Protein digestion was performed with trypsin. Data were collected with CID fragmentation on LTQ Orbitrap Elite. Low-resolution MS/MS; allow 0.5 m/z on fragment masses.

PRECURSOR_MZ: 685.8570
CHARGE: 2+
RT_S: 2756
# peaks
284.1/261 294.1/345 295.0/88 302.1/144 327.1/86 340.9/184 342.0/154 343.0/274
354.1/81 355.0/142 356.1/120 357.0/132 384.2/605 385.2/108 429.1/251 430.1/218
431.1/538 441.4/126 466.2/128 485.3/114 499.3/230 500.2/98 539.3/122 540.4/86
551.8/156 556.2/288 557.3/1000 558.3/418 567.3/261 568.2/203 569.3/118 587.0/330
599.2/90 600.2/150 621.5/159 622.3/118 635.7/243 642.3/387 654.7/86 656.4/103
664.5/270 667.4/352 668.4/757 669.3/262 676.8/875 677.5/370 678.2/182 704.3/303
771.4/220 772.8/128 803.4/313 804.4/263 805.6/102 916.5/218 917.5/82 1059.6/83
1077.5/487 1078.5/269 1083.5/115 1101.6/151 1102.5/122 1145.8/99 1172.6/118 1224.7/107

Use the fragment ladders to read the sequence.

A neutral mass of 1369.699 Da follows from the precursor at m/z 685.8570 with charge 2+.

We read the y series from the C-terminus, starting from water plus a proton (19.018):
y2 294.1: +275.1 = a gap (could be C(+57.02) + D, or F + K/Q, or K/Q + M(+15.99), in either order)
y4 466.2: +172.1 = a gap (could be A + T, or D + G, in either order)
y5 567.3: +101.1 = T
y6 704.3: +137.0 = H
y7 803.4: +99.1 = V
y8 916.5: +113.1 = L/I
y10 1101.6: +185.1 = a gap (could be A + N, or G + K/Q, in either order)
y11 1172.6: +71.0 = A
Step from the final y ion to the whole peptide (MH+): 198.1 = a gap (could be P + T, or V + V, in either order)

b-ion series, N-terminus onward, starting at 1.007 (a proton):
b 327.1: +326.1 = a mass that would fit Y + Y
b 667.4: +340.3 = a gap, not read here
b 1077.5: +410.1 = a gap, not read here
b 1224.7: +147.2 = F
Subtract the last b ion from the whole peptide (MH+, less water): 128.0 = K/Q

From b 327.1, y 1101.6 and the neutral mass: 57.0 = G
From b 327.1, y 916.5 and the neutral mass: 128.1 = K/Q

That gives <gap 198.1>AG(K/Q)LVHT<gap 172.1>F(K/Q); these steps do not settle the rest. I and L are not distinguished.

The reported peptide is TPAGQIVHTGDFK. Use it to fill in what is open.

Gap 198.1 -> TP (198.100)
Gap 172.1 -> GD (172.048)
Total: 1369.699 Da calculated, 1369.699 Da from the precursor.

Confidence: 99%
Assignments: p-18(2+) at 676.8, b11 at 1077.5, b7 at 667.4, y2 at 294.1, y11(2+) at 587.0, y7 at 803.4, y6 at 704.3, b11 isotope at 1078.5, y5 at 567.3, y8 at 916.5, y10 at 1101.6, y4 at 466.2, y10 isotope at 1102.5, y11 at 1172.6, y10-18 at 1083.5, b12 at 1224.7, b4 at 327.1, b11-18 at 1059.6, y8 isotope at 917.5